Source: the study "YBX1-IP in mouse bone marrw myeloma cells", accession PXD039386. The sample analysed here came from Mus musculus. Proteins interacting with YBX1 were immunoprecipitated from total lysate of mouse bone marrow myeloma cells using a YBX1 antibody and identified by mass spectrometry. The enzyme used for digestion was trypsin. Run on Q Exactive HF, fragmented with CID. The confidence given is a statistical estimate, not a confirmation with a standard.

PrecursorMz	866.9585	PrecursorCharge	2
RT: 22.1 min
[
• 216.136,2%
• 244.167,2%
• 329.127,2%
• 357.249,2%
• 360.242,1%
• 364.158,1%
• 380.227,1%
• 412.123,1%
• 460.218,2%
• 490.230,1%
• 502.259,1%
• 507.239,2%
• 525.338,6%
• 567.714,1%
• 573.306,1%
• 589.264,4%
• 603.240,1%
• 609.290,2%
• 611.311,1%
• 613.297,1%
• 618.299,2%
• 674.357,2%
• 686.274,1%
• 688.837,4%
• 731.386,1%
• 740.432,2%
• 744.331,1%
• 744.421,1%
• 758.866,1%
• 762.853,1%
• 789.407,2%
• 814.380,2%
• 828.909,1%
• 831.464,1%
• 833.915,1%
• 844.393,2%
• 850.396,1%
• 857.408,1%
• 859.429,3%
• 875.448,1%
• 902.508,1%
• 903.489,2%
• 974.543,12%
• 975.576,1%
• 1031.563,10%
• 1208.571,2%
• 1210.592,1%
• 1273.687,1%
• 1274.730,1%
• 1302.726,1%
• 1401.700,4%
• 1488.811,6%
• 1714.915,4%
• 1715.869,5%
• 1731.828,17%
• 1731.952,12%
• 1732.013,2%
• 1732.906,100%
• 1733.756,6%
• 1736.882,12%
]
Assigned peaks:
244.17 y2
357.25 y3
525.34 y5
740.43 y7
974.54 y9
1031.56 y10
1273.69 y12
744.42 y14^2
460.22 b4
589.26 b5
1208.57 b11
688.84 b13^2
329.13 b3-H2O
1732.91 p
Sequence: AC(pam)TLELGPHQSPALPK
Probability: 75%
Measured neutral mass: 1731.902 Da